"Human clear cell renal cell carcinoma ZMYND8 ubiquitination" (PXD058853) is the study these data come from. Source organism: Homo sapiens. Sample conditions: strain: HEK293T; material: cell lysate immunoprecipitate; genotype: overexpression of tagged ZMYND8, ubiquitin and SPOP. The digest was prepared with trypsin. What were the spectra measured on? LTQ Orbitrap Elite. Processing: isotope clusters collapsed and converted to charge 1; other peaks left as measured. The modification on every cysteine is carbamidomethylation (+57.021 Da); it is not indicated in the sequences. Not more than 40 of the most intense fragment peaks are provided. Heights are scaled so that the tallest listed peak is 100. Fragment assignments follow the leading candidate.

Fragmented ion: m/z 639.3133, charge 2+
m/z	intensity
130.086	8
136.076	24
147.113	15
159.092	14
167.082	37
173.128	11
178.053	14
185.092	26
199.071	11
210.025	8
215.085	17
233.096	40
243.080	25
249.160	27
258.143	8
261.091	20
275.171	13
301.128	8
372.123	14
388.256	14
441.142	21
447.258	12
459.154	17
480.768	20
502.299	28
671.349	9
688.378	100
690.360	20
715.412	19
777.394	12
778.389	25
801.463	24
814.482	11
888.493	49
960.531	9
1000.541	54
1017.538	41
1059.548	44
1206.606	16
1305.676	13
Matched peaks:
m/z 130.086: y1-NH3
m/z 147.113: y1
m/z 159.092: immonium W
m/z 233.096: a2
m/z 243.080: b2-H2O
m/z 258.143: y2-NH3
m/z 261.091: b2
m/z 275.171: y2
m/z 301.128: internal-WN
m/z 372.123: b3-H2O
m/z 388.256: y3
m/z 459.154: b4-H2O
m/z 502.299: y4
m/z 671.349: y5-NH3
m/z 688.378: y5
m/z 801.463: y6
m/z 888.493: y7
m/z 1017.538: y8
Candidate: EMESIWNLQK, probability 0.99
Modified residues: none | Error: -0.1 ppm | Bonds covered: 8 of 9 | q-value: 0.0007 | Precursor neutral mass: 1276.612 Da | Stretches of unproven order: E1-M2